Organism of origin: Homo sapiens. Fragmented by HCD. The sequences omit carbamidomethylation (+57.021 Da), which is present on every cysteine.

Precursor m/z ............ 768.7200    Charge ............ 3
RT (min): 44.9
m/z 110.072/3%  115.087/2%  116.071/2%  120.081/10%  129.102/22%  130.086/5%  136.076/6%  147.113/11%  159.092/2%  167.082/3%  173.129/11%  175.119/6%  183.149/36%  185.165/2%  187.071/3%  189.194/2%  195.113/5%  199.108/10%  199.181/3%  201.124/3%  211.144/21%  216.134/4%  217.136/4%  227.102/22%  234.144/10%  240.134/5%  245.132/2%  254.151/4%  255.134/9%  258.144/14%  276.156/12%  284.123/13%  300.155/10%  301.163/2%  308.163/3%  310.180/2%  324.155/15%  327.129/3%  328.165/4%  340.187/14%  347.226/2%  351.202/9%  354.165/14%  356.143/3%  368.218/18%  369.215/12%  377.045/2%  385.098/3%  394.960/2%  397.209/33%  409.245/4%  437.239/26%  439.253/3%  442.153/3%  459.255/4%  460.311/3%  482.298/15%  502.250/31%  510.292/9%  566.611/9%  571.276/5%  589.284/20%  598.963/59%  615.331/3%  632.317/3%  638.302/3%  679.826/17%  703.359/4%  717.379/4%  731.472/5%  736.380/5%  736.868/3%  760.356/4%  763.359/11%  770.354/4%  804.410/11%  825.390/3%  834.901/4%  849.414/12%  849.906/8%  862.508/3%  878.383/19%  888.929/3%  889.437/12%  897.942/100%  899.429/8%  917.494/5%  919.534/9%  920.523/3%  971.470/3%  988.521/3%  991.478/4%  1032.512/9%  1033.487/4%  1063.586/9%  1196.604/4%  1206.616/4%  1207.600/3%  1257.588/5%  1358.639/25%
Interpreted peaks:
| m/z | ion |
|---|---|
| 147.113 | y1 |
| 276.156 | y2 |
| 502.250 | y4 |
| 589.284 | y5 |
| 717.379 | y6 |
| 804.410 | y7 |
| 917.494 | y8 |
| 459.255 | y8++ |
| 1032.512 | y9 |
| 1358.639 | y13 |
| 679.826 | y13++ |
| 849.414 | y16++ |
| 897.942 | y17++ |
| 187.071 | b2 |
| 300.155 | b3 |
| 397.209 | b4 |
| 510.292 | b5 |
| 129.102 | y1-H2O |
| 130.086 | y1-NH3 |
| 258.144 | y2-H2O |
| 571.276 | y5-H2O |
| 888.929 | y17-H2O++ |
| 889.437 | y17-NH3++ |
| 369.215 | a4 |
| 482.298 | a5 |
| 324.155 | PPE internal |
| 327.129 | PGGD internal |
| 340.187 | PEL internal |
| 356.143 | PEE internal |
| 437.239 | LPPE internal |
| 439.253 | DLPL internal |
Proposed peptides:
1) ADLPLPPELPGGDDLSKSPEEK (confident)
Mods: none; Calculated mass: 2303.1533 Da; Matched intensity: 49%; Bonds covered: 14 of 21; Protein: Cyclin-dependent kinase 13 (CDK13, Q14004); Position in protein: 647-668; Protein's organism: Homo sapiens; Observed mass: 2303.138 Da; Stretches of unproven order: A1-D2, P7-L9, P10-D13, P19-E20